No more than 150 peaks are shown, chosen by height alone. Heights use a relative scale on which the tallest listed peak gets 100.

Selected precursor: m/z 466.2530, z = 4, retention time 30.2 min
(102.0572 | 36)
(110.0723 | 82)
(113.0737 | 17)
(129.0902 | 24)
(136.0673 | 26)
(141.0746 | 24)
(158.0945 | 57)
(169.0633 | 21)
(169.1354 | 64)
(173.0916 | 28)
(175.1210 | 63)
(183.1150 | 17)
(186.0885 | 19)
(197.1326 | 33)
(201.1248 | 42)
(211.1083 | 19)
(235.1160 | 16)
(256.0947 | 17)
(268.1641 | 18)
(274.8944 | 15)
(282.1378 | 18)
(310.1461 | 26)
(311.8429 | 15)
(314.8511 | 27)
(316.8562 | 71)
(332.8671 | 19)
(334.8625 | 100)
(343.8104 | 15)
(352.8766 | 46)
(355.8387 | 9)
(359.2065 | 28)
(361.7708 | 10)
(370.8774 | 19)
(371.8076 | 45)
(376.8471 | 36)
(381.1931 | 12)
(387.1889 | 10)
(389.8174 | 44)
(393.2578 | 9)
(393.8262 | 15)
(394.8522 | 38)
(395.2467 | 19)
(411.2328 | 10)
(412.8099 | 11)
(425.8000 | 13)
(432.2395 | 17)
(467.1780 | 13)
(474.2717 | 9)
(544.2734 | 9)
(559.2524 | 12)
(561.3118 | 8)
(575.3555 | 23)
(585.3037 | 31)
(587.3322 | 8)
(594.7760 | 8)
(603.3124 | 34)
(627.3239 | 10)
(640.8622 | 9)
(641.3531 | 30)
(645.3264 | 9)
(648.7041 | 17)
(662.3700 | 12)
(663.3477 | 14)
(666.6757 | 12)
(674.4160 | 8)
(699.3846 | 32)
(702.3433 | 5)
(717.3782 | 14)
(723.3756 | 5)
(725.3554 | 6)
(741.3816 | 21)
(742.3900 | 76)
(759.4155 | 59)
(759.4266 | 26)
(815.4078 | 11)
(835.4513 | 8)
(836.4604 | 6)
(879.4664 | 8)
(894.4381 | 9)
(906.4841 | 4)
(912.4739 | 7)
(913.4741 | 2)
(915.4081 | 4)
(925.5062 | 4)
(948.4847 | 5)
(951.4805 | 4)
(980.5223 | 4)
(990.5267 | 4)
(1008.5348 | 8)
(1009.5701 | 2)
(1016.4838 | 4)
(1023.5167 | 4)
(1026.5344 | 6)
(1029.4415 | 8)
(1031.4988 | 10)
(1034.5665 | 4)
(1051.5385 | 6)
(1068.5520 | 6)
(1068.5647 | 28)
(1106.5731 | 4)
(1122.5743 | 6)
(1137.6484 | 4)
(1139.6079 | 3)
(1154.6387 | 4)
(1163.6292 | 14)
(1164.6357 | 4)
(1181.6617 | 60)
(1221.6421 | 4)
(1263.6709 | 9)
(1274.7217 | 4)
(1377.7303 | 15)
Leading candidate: NAEVAPVLTAHPTETRR (prob. 0.99)
PTMs: none; Theoretical neutral mass: 1860.9806 Da; Bond coverage: 8 of 16; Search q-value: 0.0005; Source protein: Phosphoenolpyruvate carboxylase (ppc, P12880); Protein positions: 128-144; Observed mass: 1860.983 Da; Residues whose order the peaks leave open: N1-A2, E3-P6, T9-H11, E14-R16
Peak annotations: 102.0572: E immonium | 110.0723: H immonium | 158.0945: a2 | 169.0633: b2-NH3 | 175.1210: y1 | 186.0885: b2 | 544.2734: y4-NH3 | 561.3118: y4 | 585.3037: int(PTETR) | 640.8622: y11++ | 645.3264: y5-NH3 | 662.3700: y5 | 663.3477: b7-H2O | 742.3900: y6-NH3 | 759.4155: y6 | 835.4513: b16-H2O++ | 879.4664: y7-NH3 | 1051.5385: y9-NH3 | 1068.5520: y9 | 1163.6292: y10-H2O | 1164.6357: y10-H2O iso1 | 1181.6617: y10 | 1263.6709: y11-NH3

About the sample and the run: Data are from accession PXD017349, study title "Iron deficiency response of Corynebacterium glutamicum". Organism of origin: Corynebacterium glutamicum ATCC 13032. Recorded for this sample: strain: ATCC 13032; genotype: wild type; material: cells; medium: glucose minimal medium; time: late exponential phase; treatment: regular iron; dose: 36 µM iron. Digest: trypsin. The spectra were recorded on TripleTOF 6600.